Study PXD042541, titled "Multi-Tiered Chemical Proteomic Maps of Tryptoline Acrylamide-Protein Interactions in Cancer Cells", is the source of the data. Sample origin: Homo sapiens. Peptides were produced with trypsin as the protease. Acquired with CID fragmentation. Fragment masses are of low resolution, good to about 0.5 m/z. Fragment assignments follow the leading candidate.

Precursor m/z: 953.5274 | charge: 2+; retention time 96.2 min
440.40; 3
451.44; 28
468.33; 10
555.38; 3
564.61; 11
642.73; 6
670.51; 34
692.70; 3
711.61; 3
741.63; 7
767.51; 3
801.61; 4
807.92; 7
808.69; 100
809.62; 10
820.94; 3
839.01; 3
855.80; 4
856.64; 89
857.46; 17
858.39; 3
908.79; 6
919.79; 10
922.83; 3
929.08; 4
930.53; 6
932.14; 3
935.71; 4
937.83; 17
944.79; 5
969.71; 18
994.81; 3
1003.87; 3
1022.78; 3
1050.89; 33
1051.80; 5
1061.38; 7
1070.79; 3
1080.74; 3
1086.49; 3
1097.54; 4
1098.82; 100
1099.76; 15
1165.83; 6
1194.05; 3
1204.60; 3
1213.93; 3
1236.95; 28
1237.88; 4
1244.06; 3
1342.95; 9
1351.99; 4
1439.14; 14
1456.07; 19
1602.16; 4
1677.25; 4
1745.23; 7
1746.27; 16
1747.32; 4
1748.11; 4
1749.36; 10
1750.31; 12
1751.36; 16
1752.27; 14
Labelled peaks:
451.44 → y1 +K(tmtpro)
564.61 → y2 +L
711.61 → y3 +F
808.69 → y4 +P
937.83 → y5 +E
1050.89 → y6 +I
1165.83 → y7 +D
1236.95 → y8 +A
1351.99 → y9 +D
1439.14 → y10 +S
468.33 → b1 +(tmtpro)-Y
670.51 → b3 +SD
741.63 → b4 +A
856.64 → b5 +D
969.71 → b6 +I
1098.82 → b7 +E
1342.95 → b9 +PF
1456.07 → b10 +L
919.79 → y5-18
1080.74 → b7-18
1070.79 → a7
944.79 → parent-18^2
809.62 → y4 M+1
857.46 → b5 M+1
1051.80 → y6 M+1
1099.76 → b7 M+1
1237.88 → y8 M+1
Hits:
* (tmtpro)-YSDADIEPFLK(tmtpro), 0.99
PTMs: a TMTpro tag on the N-terminus and a TMTpro tag on K11 | Calculated monoisotopic mass: 1905.0381 Da | Intensity explained: 76% | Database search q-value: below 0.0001 | Source protein: Cytoskeleton-associated protein 5 (CKAP5, Q14008) | Position in protein: 1860-1870 | Organism: Homo sapiens | Residues the ladder does not order: none